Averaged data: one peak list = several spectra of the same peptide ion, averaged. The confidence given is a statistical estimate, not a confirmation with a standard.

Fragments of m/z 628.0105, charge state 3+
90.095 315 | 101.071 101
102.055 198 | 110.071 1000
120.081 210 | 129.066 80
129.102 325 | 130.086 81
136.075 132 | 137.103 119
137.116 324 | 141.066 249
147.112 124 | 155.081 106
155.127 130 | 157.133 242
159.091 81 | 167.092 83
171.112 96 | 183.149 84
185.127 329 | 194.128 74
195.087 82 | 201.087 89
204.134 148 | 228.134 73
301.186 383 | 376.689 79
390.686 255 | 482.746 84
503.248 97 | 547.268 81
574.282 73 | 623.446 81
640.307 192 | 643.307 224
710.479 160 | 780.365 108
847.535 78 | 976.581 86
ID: IGGEGHNLQEHSVILIR(+10) (prob. 90%)
Elemental formula: C75[13C]6H134N22[15N]4O25
Calculated monoisotopic mass: 1881.0096 Da
Intensity explained: 32%
Cleavages seen: 7 of 16
Protein match: Small ribosomal subunit protein uS12 (rpsL, P0A7S3)
Protein positions: 67-83
Explained peaks: 110.071 immonium H; 185.127 y1; 102.055 immonium E; 710.479 y6; 101.071 immonium Q; 171.112 b2; 976.581 y8; 623.446 y5; 847.535 y7; 228.134 b3

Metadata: The sample comes from Escherichia coli. Fragmentation = HCD.